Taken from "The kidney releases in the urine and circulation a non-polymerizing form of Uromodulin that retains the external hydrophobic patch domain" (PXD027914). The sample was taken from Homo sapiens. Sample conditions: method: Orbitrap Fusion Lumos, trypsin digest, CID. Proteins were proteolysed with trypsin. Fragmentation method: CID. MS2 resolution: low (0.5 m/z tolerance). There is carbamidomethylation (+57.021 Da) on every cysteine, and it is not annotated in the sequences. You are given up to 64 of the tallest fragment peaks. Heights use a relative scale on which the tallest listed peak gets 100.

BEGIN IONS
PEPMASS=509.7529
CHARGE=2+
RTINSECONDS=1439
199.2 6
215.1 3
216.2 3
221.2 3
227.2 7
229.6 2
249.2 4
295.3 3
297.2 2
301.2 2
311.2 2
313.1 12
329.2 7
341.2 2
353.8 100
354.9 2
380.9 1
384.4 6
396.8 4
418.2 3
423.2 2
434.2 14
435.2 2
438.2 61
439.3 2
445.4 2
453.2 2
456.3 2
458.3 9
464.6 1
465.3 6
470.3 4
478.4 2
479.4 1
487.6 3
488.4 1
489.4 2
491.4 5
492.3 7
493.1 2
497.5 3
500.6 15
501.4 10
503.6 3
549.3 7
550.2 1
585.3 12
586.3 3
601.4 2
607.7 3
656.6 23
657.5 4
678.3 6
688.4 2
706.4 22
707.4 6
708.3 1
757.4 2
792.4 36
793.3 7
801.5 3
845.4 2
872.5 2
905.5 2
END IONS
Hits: {"ILNEMRDQ": "very strong"}
PTMs: none | Chemical formula: C41H71N13O15S | Intensity explained: 23% | Bond coverage: 7 of 7 | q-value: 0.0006 | Precursor neutral mass: 1017.491 Da | Cleavage: one end was not made by the enzyme | Order not shown by the fragments: none
Peaks accounted for: 418.2 is y3, 549.3 is y4, 678.3 is y5, 792.4 is y6, 905.5 is y7, 227.2 is b2, 341.2 is b3, 470.3 is b4, 757.4 is b6, 872.5 is b7, 199.2 is a2, 313.1 is a3, 500.6 is precursor-H2O^2, 550.2 is y4 M+1, 793.3 is y6 M+1